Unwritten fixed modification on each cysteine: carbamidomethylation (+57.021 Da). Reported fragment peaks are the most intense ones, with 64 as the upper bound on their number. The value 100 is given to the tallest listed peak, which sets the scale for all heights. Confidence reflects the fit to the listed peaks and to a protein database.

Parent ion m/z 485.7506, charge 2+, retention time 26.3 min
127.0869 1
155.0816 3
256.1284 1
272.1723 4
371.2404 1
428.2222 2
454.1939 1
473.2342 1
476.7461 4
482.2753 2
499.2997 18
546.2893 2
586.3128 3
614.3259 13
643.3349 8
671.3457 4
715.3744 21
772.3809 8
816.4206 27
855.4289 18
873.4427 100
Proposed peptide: PGTTDQVPR, probability 99%
Molecular formula: C40H67N13O15; Monoisotopic mass: 969.4880 Da; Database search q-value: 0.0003; Protein's organism: Homo sapiens; Observed mass: 969.487 Da
Fragment ions:
127.09	a2
155.08	b2
256.13	b3
272.17	y2
371.24	y3
428.22	y8-H2O++
454.19	b5-H2O
476.75	prec-H2O++
482.28	y4-NH3
499.30	y4
614.33	y5
715.37	y6
816.42	y7
855.43	y8-H2O
873.44	y8

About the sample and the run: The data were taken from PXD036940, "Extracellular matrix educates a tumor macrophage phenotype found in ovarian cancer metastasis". Derived from Homo sapiens. Sample conditions: clinical group: ovarian cancer metastasis; extract: ECM enrichment, urea solubilization, trypsin digest. The peptides come from proteins digested with trypsin. The experiment used Q Exactive as its mass spectrometer.